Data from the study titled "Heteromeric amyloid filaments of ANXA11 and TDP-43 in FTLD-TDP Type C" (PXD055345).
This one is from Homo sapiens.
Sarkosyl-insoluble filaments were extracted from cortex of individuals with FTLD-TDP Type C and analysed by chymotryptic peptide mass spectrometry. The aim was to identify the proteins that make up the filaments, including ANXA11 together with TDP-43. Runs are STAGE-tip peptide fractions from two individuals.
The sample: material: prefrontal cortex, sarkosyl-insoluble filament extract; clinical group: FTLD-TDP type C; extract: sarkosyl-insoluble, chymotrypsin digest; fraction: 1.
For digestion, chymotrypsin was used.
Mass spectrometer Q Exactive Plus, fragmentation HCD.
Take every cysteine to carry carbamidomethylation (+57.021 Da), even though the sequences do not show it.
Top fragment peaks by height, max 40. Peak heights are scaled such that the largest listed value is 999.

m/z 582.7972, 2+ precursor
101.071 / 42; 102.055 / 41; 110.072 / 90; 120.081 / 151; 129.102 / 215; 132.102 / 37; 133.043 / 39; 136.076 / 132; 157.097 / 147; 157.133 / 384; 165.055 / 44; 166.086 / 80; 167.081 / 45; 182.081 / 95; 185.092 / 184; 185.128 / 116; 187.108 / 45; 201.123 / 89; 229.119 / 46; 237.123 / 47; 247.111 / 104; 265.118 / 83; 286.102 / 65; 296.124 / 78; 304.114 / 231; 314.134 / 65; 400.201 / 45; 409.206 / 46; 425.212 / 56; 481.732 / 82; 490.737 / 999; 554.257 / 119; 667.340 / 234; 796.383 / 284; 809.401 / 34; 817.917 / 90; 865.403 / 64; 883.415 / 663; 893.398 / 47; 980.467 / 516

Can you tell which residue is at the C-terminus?
Y, tyrosine.

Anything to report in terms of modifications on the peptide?
No modifications to list.

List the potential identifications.
ALPSELERSY, confident

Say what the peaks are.
- 102.055: imm E
- 136.076: imm Y
- 157.097: int(PS-CO)
- 157.133: a2
- 167.081: int(PS-H2O)
- 182.081: y1
- 185.092: int(PS)
- 185.128: b2
- 296.124: int(PSE-H2O)
- 314.134: int(PSE)
- 425.212: y3
- 481.732: y8-H2O 2+
- 490.737: y8 2+
- 554.257: y4
- 667.340: y5
- 796.383: y6
- 865.403: y7-H2O
- 883.415: y7
- 980.467: y8